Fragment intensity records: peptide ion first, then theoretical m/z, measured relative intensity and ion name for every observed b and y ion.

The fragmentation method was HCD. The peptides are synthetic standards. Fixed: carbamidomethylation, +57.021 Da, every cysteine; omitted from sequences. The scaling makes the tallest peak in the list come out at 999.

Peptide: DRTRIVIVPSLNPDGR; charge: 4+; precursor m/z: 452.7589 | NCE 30
175.119 21 y1
222.614 315 y4 2+
232.140 343 y2
265.146 3 b4 2+
272.135 4 b2
279.635 35 y5 2+
318.535 1 b8 3+
321.688 1 b5 2+
336.177 2 y6 2+
347.167 116 y3
350.885 3 b9 3+
371.222 14 b6 2+
379.896 13 b10 3+
427.764 87 b7 2+
444.220 618 y4
455.605 3 b12 3+
477.298 423 b8 2+
525.825 37 b9 2+
529.284 1 b4
558.263 150 y5
569.341 999 b10 2+
625.883 310 b11 2+
671.347 9 y6
682.904 99 b12 2+
718.423 3 y13 2+
758.379 4 y7
854.521 3 b7
953.589 7 b8
1137.674 2 b10

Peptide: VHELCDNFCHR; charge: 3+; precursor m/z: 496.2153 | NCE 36
156.593 38 y2 2+
175.119 316 y1
236.608 26 y3 2+
237.135 999 b2
310.142 65 y4 2+
312.178 283 y2
366.177 239 b3
472.209 462 y3
479.261 91 b4
504.692 68 y7 2+
619.277 232 y4
639.292 34 b5
694.285 25 y10 2+
733.320 112 y5
754.319 42 b6
848.347 123 y6
868.362 30 b7
1008.377 132 y7
1121.462 38 y8

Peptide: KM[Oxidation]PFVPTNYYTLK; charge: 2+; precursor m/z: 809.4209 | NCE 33
147.113 145 y1
260.197 129 y2
276.138 396 b2
361.245 142 y3
500.261 54 y8 2+
520.259 30 b4
524.308 129 y4
547.771 32 b9 2+
619.327 84 b5
671.856 43 y11 2+
687.371 77 y5
745.373 32 y12 2+
801.414 92 y6
902.462 44 y7
931.471 48 b8
999.515 999 y8
1094.534 44 b9
1098.583 152 y9
1245.651 64 y10
1342.704 415 y11

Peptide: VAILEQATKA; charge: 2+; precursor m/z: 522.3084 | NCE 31
171.113 575 b2
218.150 162 y2
284.197 299 b3
319.198 119 y3
380.714 36 y7 2+
390.235 133 y4
397.281 36 b4
437.256 77 y8 2+
477.785 20 b9 2+
518.293 182 y5
647.336 655 y6
725.419 26 b7
760.420 999 y7
826.467 36 b8
873.504 771 y8
944.541 431 y9

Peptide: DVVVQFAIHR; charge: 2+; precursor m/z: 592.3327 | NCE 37
175.119 391 y1
215.103 999 b2
312.178 183 y2
314.171 476 b3
322.187 19 y5 2+
386.217 25 y6 2+
413.239 51 b4
425.262 112 y3
435.751 25 y7 2+
485.285 11 y8 2+
496.299 293 y4
541.298 11 b5
643.367 656 y5
688.366 9 b6
771.426 860 y6
870.494 850 y7
969.563 345 y8

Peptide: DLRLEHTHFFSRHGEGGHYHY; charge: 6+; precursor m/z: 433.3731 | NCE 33
182.081 999 y1
193.113 78 b3 2+
229.118 63 b2
310.135 143 y4 2+
314.177 23 b5 2+
319.140 515 y2
334.842 21 b8 3+
338.646 27 y5 2+
352.814 32 y9 3+
367.156 98 y6 2+
382.706 118 b6 2+
385.219 339 b3
433.230 434 b7 2+
433.859 170 y11 3+
460.188 53 y8 2+
482.203 218 y3
482.881 296 y12 3+
498.303 105 b4
501.759 101 b8 2+
528.718 44 y9 2+
531.904 99 y13 3+
577.591 74 y14 3+
578.625 34 b14 3+
619.262 101 y4
621.640 83 b15 3+
627.346 176 b5
640.647 40 b16 3+
650.284 128 y11 2+
659.654 85 b17 3+
723.819 91 y12 2+
733.305 68 y6
764.405 55 b6
797.353 58 y13 2+
865.453 50 b7
988.977 24 b17 2+

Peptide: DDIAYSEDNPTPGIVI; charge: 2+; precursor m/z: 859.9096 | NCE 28
132.102 68 y1
231.061 84 b2
231.170 717 y2
344.145 545 b3
415.182 600 b4
498.329 999 y5
578.246 244 b5
665.278 98 b6
696.429 177 y7
794.320 50 b7
810.472 57 y8
909.347 65 b8
1023.390 163 b9
1141.573 74 y11
1221.491 122 b11
1375.565 77 b13
1488.649 62 b14

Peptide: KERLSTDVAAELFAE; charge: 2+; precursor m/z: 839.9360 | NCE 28
148.060 174 y1
219.098 144 y2
366.166 132 y3
479.250 92 y4
500.775 108 b9 2+
536.293 145 b10 2+
600.815 814 b11 2+
657.357 999 b12 2+
730.891 670 b13 2+
766.409 576 b14 2+
830.437 248 b7
929.505 90 b8
1000.542 147 b9
1071.579 151 b10
1313.706 255 b12